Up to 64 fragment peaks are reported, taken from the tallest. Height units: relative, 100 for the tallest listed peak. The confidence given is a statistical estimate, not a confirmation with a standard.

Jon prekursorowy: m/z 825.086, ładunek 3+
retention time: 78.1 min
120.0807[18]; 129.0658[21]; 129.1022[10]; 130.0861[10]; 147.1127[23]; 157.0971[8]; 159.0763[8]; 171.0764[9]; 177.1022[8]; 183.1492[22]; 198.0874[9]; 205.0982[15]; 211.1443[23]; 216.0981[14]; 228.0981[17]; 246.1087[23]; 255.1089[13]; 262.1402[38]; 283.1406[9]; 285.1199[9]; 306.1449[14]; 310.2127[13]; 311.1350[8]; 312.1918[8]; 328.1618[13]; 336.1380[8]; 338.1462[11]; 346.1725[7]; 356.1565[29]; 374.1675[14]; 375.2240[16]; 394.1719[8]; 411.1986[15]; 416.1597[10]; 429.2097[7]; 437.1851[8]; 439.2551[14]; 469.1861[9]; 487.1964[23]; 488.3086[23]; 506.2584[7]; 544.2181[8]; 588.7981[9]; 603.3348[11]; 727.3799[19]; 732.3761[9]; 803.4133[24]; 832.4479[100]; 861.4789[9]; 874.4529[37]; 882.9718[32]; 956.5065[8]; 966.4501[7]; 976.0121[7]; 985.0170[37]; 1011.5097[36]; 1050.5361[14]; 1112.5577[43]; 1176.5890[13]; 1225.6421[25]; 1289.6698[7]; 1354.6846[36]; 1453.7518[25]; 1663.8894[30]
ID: GASGTMGFTPIVELTHAAEDLLDK (90%)
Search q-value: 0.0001
Source protein: Chemotaxis protein CheA (GQ588_11660, A0A857DPU8)
Position in protein: 52-75
Precursor neutral mass: 2472.236 Da
What each peak is: 147.1127 [y1], 262.1402 [y2], 375.2240 [y3], 488.3086 [y4], 603.3348 [y5], 732.3761 [y6], 803.4133 [y7], 874.4529 [y8], 1011.5097 [y9], 506.2584 [y9²⁺], 1112.5577 [y10], 1225.6421 [y11], 1354.6846 [y12], 1453.7518 [y13], 727.3799 [y13²⁺], 1663.8894 [y15], 832.4479 [y15²⁺], 882.9718 [y16²⁺], 956.5065 [y17²⁺], 985.0170 [y18²⁺], 1050.5361 [y19²⁺], 129.0658 [b2], 216.0981 [b3], 374.1675 [b5], 129.1022 [y1-H2O], 130.0861 [y1-NH3], 976.0121 [y18-H2O²⁺], 198.0874 [b3-H2O], 255.1089 [b4-H2O], 356.1565 [b5-H2O], 487.1964 [b6-H2O], 544.2181 [b7-H2O], 346.1725 [a5], 159.0763 [internal AS], 177.1022 [internal GF-CO], 183.1492 [internal PI-CO], 205.0982 [internal GF], 211.1443 [internal PI], 228.0981 [internal SGT-H2O], 246.1087 [internal SGT], 306.1449 [internal GFT], 310.2127 [internal PIV], 312.1918 [internal TPI], 336.1380 [internal MGF], 437.1851 [internal TMGF], 439.2551 [internal PIVE], 120.0807 [imm F]

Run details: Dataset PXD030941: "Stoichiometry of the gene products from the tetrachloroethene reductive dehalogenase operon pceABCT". organism=Dehalobacter restrictus. The proteins underwent trypsin digestion. The mass spectrometer used was Orbitrap Exploris 480, with HCD as the fragmentation method.